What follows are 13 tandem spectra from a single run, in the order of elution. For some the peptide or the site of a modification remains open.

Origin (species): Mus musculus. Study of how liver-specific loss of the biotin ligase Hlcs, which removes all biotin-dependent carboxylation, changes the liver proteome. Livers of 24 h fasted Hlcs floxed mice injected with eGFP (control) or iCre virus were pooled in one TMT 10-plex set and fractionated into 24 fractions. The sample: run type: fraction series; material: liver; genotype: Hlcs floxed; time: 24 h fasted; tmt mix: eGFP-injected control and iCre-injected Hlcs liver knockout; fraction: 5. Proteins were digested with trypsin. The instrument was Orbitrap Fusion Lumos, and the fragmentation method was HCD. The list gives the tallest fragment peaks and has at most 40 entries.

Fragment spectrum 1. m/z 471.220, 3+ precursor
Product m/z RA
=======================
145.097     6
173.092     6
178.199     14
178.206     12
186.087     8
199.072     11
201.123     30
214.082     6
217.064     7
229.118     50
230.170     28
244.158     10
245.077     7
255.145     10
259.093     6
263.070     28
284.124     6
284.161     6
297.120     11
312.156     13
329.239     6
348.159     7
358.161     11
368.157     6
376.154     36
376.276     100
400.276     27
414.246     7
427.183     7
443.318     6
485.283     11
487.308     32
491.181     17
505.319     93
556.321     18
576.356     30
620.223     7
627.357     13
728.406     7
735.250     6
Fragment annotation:
m/z 145.097: internal TA-CO
m/z 173.092: internal TA
m/z 199.072: b2-CH4SO
m/z 201.123: internal DI-CO
m/z 229.118: internal DI
m/z 230.170: whole tag
m/z 244.158: y2-H2O++
m/z 245.077: internal DE
m/z 263.070: b2
m/z 312.156: b3-CH4SO
m/z 348.159: a3
m/z 358.161: internal IDE
m/z 376.154: b3
m/z 376.276: y1
m/z 427.183: b4-CH4SO
m/z 487.308: y2-H2O
m/z 491.181: b4
m/z 505.319: y2
m/z 576.356: y3
m/z 620.223: b5
m/z 735.250: b6
Likeliest peptide: M[Oxidation]DIDEDTAEK[TMT6plex]
How sure: 0.99
Other contenders: none
Modifications: oxidation on M1 and a TMT 6/10/11-plex tag on K10
Theoretical neutral mass: 1410.6387 Da
Intensity explained: 74%
Cleavages seen: 8 of 9

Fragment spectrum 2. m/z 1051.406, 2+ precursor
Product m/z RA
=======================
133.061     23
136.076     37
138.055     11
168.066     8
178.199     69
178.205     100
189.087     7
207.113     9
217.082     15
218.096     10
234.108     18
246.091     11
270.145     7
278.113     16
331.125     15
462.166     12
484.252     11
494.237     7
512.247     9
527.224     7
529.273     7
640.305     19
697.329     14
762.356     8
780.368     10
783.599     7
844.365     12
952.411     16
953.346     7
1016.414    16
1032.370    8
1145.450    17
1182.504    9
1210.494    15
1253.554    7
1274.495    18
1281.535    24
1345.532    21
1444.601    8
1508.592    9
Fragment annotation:
m/z 133.061: y1
m/z 136.076: Imm-Y
m/z 217.082: y2-NH3
m/z 218.096: internal NM-CO
m/z 234.108: y2
m/z 246.091: internal NM
m/z 270.145: b3-H2O
m/z 278.113: internal YN
m/z 331.125: y3-H2O
m/z 462.166: y4-H2O
m/z 484.252: a5
m/z 494.237: b5-H2O
m/z 512.247: b5
m/z 640.305: b6
m/z 697.329: b7
m/z 780.368: b8-CH4SO
m/z 844.365: b8
m/z 952.411: b10-CH4SO
m/z 1016.414: b10
m/z 1145.450: b11
m/z 1210.494: b12-CH4SO
m/z 1274.495: b12
m/z 1281.535: b13-CH4SO
m/z 1345.532: b13
m/z 1444.601: b14-CH4SO
m/z 1508.592: b14
Likeliest peptide: LSSSHQGM[Oxidation]GDEEAYNMDTN
How sure: 0.99
Other contenders: none
Modifications: oxidation on M8
Theoretical neutral mass: 2100.8001 Da
Intensity explained: 60%
Cleavages seen: 11 of 18

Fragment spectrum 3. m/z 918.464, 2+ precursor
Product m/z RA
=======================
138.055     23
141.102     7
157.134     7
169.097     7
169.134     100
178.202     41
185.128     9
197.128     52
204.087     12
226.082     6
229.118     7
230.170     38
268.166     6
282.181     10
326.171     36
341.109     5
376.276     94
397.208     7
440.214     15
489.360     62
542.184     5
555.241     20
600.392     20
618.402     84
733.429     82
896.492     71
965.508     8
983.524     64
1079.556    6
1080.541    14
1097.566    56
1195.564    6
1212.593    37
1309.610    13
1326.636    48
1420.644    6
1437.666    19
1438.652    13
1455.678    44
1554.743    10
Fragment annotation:
m/z 141.102: internal AP-CO
m/z 157.134: a2
m/z 169.097: internal AP
m/z 169.134: internal PV-CO
m/z 185.128: b2
m/z 197.128: internal PV
m/z 229.118: internal VE
m/z 230.170: whole tag
m/z 268.166: internal APV
m/z 282.181: b3
m/z 326.171: internal PVE
m/z 376.276: y1
m/z 397.208: internal APVE
m/z 440.214: internal PVEN
m/z 489.360: y2
m/z 555.241: internal PVEND
m/z 600.392: y3-H2O
m/z 618.402: y3
m/z 733.429: y4
m/z 896.492: y5
m/z 965.508: y6-H2O
m/z 983.524: y6
m/z 1079.556: y7-H2O
m/z 1080.541: y7-NH3
m/z 1097.566: y7
m/z 1195.564: y8-NH3
m/z 1212.593: y8
m/z 1309.610: y9-NH3
m/z 1326.636: y9
m/z 1437.666: y10-H2O
m/z 1438.652: y10-NH3
m/z 1455.678: y10
m/z 1554.743: y11
Likeliest peptide: IAPVENDNSYDELK[TMT6plex]
How sure: 0.99
Other contenders: none
Modifications: a TMT 6/10/11-plex tag on K14
Theoretical neutral mass: 1834.9152 Da
Intensity explained: 92%
Cleavages seen: 12 of 13

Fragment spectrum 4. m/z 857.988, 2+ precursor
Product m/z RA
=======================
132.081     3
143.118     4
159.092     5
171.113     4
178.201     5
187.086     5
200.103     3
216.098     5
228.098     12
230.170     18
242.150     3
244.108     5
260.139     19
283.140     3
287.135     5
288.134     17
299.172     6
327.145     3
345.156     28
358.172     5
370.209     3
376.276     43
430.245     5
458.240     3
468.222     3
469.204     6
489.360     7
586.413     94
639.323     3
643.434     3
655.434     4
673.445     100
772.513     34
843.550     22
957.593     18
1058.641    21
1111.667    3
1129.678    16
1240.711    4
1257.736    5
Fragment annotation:
m/z 143.118: internal GL-CO
m/z 159.092: Imm-W
m/z 171.113: internal GL
m/z 200.103: internal QA
m/z 216.098: internal TN
m/z 230.170: whole tag
m/z 242.150: internal LQ
m/z 244.108: internal WG
m/z 260.139: a2
m/z 287.135: internal ATN
m/z 288.134: b2
m/z 299.172: internal GLQ
m/z 327.145: b3-H2O
m/z 345.156: b3
m/z 358.172: internal ATNA
m/z 370.209: internal GLQA
m/z 376.276: y1
m/z 430.245: a4
m/z 458.240: b4
m/z 489.360: y2
m/z 586.413: y3
m/z 639.323: b6-H2O
m/z 655.434: y4-H2O
m/z 673.445: y4
m/z 772.513: y5
m/z 843.550: y6
m/z 957.593: y7
m/z 1058.641: y8
m/z 1111.667: y9-H2O
m/z 1129.678: y9
m/z 1240.711: y10-NH3
m/z 1257.736: y10
Likeliest peptide: TWGLQATNAVSPLK[TMT6plex]
How sure: 0.99
Other contenders: none
Modifications: a TMT 6/10/11-plex tag on K14
Theoretical neutral mass: 1713.9617 Da
Intensity explained: 93%
Cleavages seen: 12 of 13

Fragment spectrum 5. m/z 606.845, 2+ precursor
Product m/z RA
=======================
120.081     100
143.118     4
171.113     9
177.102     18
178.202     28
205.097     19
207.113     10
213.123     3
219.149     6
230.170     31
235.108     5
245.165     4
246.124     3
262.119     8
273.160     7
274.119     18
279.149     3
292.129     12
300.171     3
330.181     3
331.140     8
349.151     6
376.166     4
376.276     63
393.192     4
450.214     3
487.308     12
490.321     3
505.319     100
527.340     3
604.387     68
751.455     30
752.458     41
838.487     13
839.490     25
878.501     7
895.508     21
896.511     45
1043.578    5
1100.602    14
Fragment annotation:
m/z 120.081: Imm-F
m/z 143.118: a2
m/z 171.113: b2
m/z 177.102: internal GF-CO
m/z 205.097: internal GF
m/z 207.113: internal SF-CO
m/z 230.170: whole tag
m/z 235.108: internal SF
m/z 262.119: internal GFG
m/z 274.119: internal FGS-H2O
m/z 292.129: internal FGS
m/z 300.171: b3-H2O
m/z 349.151: internal GFGS
m/z 376.276: y1
m/z 487.308: y2-H2O
m/z 505.319: y2
m/z 604.387: y3
m/z 751.455: y4
m/z 838.487: y5
m/z 895.508: y6
Likeliest peptide: IGFGSFVEK[TMT6plex]
How sure: 0.98
Other contenders: none
Modifications: a TMT 6/10/11-plex tag on K9
Theoretical neutral mass: 1211.6753 Da
Intensity explained: 72%
Cleavages seen: 7 of 8

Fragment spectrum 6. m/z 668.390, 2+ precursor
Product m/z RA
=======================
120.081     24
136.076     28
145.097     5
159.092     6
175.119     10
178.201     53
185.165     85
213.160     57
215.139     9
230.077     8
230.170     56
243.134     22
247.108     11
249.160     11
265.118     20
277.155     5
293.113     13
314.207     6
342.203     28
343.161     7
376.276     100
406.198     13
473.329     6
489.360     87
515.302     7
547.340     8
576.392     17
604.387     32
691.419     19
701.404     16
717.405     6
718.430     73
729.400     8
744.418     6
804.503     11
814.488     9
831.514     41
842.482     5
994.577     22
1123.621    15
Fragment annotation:
m/z 136.076: Imm-Y
m/z 185.165: a2
m/z 213.160: b2
m/z 215.139: internal LE-CO
m/z 230.077: internal ND
m/z 230.170: whole tag
m/z 243.134: internal LE
m/z 249.160: internal YL-CO
m/z 265.118: internal EY-CO
m/z 277.155: internal YL
m/z 293.113: internal EY
m/z 314.207: a3
m/z 342.203: b3
m/z 343.161: internal LND
m/z 376.276: y1
m/z 406.198: internal LEY
m/z 489.360: y2
m/z 604.387: y3
m/z 701.404: y4-NH3
m/z 718.430: y4
m/z 814.488: y5-NH3
m/z 831.514: y5
m/z 994.577: y6
m/z 1123.621: y7
Likeliest peptide: VLEYLNDLK[TMT6plex]
How sure: 0.99
Other contenders: none
Modifications: a TMT 6/10/11-plex tag on K9
Theoretical neutral mass: 1334.7649 Da
Intensity explained: 79%
Cleavages seen: 7 of 8

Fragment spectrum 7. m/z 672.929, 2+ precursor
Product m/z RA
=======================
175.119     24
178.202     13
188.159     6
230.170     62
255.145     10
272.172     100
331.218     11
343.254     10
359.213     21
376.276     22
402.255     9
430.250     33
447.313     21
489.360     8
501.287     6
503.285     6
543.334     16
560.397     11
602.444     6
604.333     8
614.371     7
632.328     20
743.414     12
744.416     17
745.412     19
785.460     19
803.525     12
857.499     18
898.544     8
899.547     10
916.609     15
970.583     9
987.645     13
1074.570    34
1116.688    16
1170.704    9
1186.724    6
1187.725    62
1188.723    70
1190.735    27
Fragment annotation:
m/z 230.170: whole tag
m/z 376.276: y1
m/z 447.313: y2
m/z 543.334: b3
m/z 560.397: y3
m/z 785.460: b5
m/z 898.544: b6
Likeliest peptide: [TMT6plex]-AIEIELAK[TMT6plex]
How sure: 0.25
Other contenders: [TMT6plex]-ALTLSNLARR at M+1 0.20

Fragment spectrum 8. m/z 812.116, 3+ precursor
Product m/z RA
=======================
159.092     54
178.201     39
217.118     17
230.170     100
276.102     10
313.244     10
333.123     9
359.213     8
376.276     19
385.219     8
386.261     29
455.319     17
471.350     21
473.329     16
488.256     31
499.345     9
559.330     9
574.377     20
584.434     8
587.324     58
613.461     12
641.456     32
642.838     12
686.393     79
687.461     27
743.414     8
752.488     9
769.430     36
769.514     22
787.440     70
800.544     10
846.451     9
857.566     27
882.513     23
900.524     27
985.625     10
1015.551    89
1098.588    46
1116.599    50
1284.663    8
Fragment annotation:
m/z 159.092: Imm-W
m/z 217.118: y2
m/z 230.170: whole tag
m/z 276.102: internal M[Oxidation]Q
m/z 333.123: internal M[Oxidation]QG
m/z 359.213: b1
m/z 455.319: internal K[TMT6plex]P
m/z 471.350: internal LK[TMT6plex]
m/z 488.256: b2
m/z 559.330: a3
m/z 574.377: y3
m/z 584.434: internal LLK[TMT6plex]
m/z 587.324: b3
m/z 641.456: internal GLLK[TMT6plex]
m/z 686.393: b4
m/z 687.461: y4
m/z 769.430: b5-H2O
m/z 787.440: b5
m/z 800.544: y5
m/z 857.566: y6
m/z 882.513: b6-H2O
m/z 900.524: b6
m/z 985.625: y7
m/z 1015.551: b7
m/z 1098.588: b8-H2O
m/z 1116.599: b8
m/z 1284.663: b9-H2O
Likeliest peptide: [TMT6plex]-EEVVTIDTWM[Oxidation]QGLLK[TMT6plex]PT
How sure: 0.98
Other contenders: none
Modifications: a TMT 6/10/11-plex tag on the N-terminus, oxidation on M10 and a TMT 6/10/11-plex tag on K15
Theoretical neutral mass: 2433.3231 Da
Intensity explained: 82%
Cleavages seen: 14 of 16

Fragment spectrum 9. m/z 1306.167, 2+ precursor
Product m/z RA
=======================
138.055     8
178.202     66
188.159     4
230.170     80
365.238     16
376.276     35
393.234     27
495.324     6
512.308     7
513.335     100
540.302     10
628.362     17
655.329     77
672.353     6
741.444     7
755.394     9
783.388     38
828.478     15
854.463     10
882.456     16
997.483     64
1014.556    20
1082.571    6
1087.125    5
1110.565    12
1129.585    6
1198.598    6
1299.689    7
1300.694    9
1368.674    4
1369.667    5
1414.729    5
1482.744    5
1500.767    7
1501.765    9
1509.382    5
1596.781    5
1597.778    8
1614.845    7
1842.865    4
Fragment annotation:
m/z 230.170: whole tag
m/z 365.238: a1
m/z 376.276: y1
m/z 393.234: b1
m/z 495.324: y2-H2O
m/z 512.308: a2
m/z 513.335: y2
m/z 540.302: b2
m/z 628.362: y3
m/z 655.329: b3
m/z 741.444: y4
m/z 755.394: a4
m/z 783.388: b4
m/z 828.478: y5
m/z 854.463: a5
m/z 882.456: b5
m/z 997.483: b6
m/z 1014.556: y6
m/z 1082.571: a7
m/z 1110.565: b7
m/z 1129.585: y7
m/z 1299.689: y9
m/z 1300.694: y9 iso1
m/z 1368.674: b10
m/z 1369.667: b10 iso1
m/z 1482.744: y11-H2O
m/z 1500.767: y11
m/z 1501.765: y11 iso1
m/z 1596.781: b12
m/z 1597.778: b12 iso1
Likeliest peptide: [TMT6plex]-YFDQVDISNGLDWSLDHK[TMT6plex] at M+1
How sure: 0.95
Other contenders: none
Modifications: a TMT 6/10/11-plex tag on the N-terminus and a TMT 6/10/11-plex tag on K18
Theoretical neutral mass: 2609.3168 Da
Intensity explained: 85%
Cleavages seen: 16 of 17

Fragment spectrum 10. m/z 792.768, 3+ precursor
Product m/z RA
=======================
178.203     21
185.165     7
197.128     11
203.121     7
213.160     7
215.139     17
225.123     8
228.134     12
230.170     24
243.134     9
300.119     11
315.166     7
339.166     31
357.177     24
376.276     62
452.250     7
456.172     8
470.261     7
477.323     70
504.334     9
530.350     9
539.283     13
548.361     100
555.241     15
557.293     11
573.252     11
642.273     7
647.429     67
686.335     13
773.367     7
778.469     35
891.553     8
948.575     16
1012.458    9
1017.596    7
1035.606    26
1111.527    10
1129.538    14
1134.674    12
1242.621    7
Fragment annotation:
m/z 185.165: internal VI-CO
m/z 213.160: internal VI
m/z 215.139: a2
m/z 225.123: b2-H2O
m/z 228.134: internal IN
m/z 230.170: whole tag
m/z 243.134: b2
m/z 300.119: internal SPD
m/z 315.166: internal NLS
m/z 339.166: b3-H2O
m/z 357.177: b3
m/z 376.276: y1
m/z 452.250: b4-H2O
m/z 470.261: b4
m/z 477.323: y2
m/z 530.350: y3-H2O
m/z 539.283: b5-H2O
m/z 548.361: y3
m/z 557.293: b5
m/z 573.252: internal PDSSSV
m/z 647.429: y4
m/z 778.469: y5
m/z 891.553: y6
m/z 948.575: y7
m/z 1012.458: b10-H2O
m/z 1017.596: y8-H2O
m/z 1035.606: y8
m/z 1111.527: b11-H2O
m/z 1129.538: b11
m/z 1134.674: y9
m/z 1242.621: b12
Likeliest peptide: EINLSPDSSSVIVSGLMVATK[TMT6plex]
How sure: 0.99
Other contenders: none
Modifications: a TMT 6/10/11-plex tag on K21
Theoretical neutral mass: 2375.2821 Da
Intensity explained: 87%
Cleavages seen: 14 of 20

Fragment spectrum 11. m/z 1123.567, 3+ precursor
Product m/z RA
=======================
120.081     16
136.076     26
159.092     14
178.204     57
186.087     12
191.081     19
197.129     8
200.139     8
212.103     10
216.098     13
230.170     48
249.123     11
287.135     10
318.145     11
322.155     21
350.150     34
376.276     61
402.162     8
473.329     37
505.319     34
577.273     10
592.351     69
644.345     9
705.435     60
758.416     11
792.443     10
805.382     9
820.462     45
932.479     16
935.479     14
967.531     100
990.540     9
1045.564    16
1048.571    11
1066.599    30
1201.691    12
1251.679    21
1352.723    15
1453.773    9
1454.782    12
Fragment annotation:
m/z 120.081: Imm-F
m/z 136.076: Imm-Y
m/z 159.092: Imm-W
m/z 186.087: internal NA
m/z 216.098: internal NT
m/z 230.170: whole tag
m/z 287.135: internal TNA
m/z 322.155: a2
m/z 350.150: b2
m/z 376.276: y1
m/z 402.162: internal TNAD
m/z 505.319: y2
m/z 592.351: y3
m/z 705.435: y4
m/z 820.462: y5
m/z 967.531: y6
m/z 1066.599: y7
m/z 1251.679: y9
m/z 1352.723: y10
m/z 1453.773: y11
m/z 1454.782: y11 iso1
Likeliest peptide: YWVNTLSSSSLLTNADYTTGQVFDLSEK[TMT6plex]
How sure: 0.90
Other contenders: none
Modifications: a TMT 6/10/11-plex tag on K28
Theoretical neutral mass: 3367.6663 Da
Intensity explained: 70%
Cleavages seen: 11 of 27

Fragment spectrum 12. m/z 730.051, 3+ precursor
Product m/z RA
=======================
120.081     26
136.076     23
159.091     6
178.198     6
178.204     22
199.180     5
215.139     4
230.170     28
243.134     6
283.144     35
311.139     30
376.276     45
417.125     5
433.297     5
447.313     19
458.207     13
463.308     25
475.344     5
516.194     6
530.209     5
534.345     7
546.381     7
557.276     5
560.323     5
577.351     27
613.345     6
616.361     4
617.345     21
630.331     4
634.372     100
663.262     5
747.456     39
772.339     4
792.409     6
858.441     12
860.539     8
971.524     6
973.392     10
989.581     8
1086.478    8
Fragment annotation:
m/z 120.081: Imm-F
m/z 136.076: Imm-Y
m/z 215.139: internal LE-CO
m/z 230.170: whole tag
m/z 243.134: internal LE
m/z 283.144: a2
m/z 311.139: b2
m/z 376.276: y1
m/z 417.125: internal GDED
m/z 458.207: b3
m/z 463.308: y2
m/z 557.276: b4
m/z 560.323: y3-NH3
m/z 577.351: y3
m/z 616.361: y4-H2O
m/z 617.345: y4-NH3
m/z 634.372: y4
m/z 747.456: y5
m/z 860.539: y6
m/z 973.392: b8
m/z 989.581: y7
m/z 1086.478: b9
Likeliest peptide: FYFVGDEDLLEIIGNSK[TMT6plex]
How sure: 0.99
Other contenders: none
Modifications: a TMT 6/10/11-plex tag on K17
Theoretical neutral mass: 2187.1302 Da
Intensity explained: 77%
Cleavages seen: 12 of 16

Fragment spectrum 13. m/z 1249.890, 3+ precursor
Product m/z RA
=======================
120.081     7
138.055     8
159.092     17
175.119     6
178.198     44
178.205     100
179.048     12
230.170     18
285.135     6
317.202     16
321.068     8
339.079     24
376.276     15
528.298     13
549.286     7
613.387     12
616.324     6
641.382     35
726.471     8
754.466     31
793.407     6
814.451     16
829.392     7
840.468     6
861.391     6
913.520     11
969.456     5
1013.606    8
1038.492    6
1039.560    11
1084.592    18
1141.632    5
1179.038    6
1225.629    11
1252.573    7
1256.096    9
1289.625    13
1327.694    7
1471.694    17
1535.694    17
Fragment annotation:
m/z 120.081: Imm-F
m/z 159.092: Imm-W
m/z 179.048: y1
m/z 230.170: whole tag
m/z 317.202: b1
m/z 321.068: y2-H2O
m/z 339.079: y2
m/z 528.298: b3
m/z 613.387: a4
m/z 641.382: b4
m/z 726.471: a5
m/z 754.466: b5
m/z 1039.560: b8-CH4SO
m/z 1179.038: b19++
m/z 1225.629: b10-CH4SO
m/z 1252.573: b20++
m/z 1289.625: b10
m/z 1471.694: b12-CH4SO
m/z 1535.694: b12
Likeliest peptide: [TMT6plex]-SPNIIM[Oxidation]SDADMDWAVEQAHFALFFNQGQC[Carbamidomethyl]C[Carbamidomethyl]
How sure: 0.90
Other contenders: none
Modifications: a TMT 6/10/11-plex tag on the N-terminus, oxidation on M6, carbamidomethylation on C29 and carbamidomethylation on C30
Theoretical neutral mass: 3746.6465 Da
Intensity explained: 48%
Cleavages seen: 10 of 29